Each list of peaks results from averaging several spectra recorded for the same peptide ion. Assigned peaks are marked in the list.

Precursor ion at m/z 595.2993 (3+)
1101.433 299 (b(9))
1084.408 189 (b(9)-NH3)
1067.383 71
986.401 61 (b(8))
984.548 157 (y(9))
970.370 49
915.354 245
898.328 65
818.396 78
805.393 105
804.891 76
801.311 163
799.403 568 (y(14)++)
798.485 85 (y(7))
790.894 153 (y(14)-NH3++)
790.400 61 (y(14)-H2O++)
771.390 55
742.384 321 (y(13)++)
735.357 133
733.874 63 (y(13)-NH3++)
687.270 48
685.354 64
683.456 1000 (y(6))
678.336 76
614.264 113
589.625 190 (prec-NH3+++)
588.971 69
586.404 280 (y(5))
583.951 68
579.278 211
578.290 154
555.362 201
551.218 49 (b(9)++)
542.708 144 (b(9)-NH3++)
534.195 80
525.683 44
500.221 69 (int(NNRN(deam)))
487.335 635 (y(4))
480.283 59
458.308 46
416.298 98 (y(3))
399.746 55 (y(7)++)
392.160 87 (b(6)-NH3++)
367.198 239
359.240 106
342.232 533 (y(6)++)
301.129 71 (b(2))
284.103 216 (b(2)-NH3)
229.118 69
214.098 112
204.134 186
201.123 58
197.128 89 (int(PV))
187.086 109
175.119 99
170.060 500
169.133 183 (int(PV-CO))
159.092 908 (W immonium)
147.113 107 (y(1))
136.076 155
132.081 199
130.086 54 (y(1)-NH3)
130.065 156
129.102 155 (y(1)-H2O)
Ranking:
* WNNNRN(deam)GEDPVAIRK (highly likely)
* WNNN(deam)RNGEDPVAIRK (less likely)
Matched intensity: 62%
Bond coverage: 9 of 14
Protein: Succinate dehydrogenase flavoprotein subunit (sdhA, P0AC41)
Position in protein: 447-461

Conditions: The specimen is from Escherichia coli. The spectra were recorded with HCD fragmentation.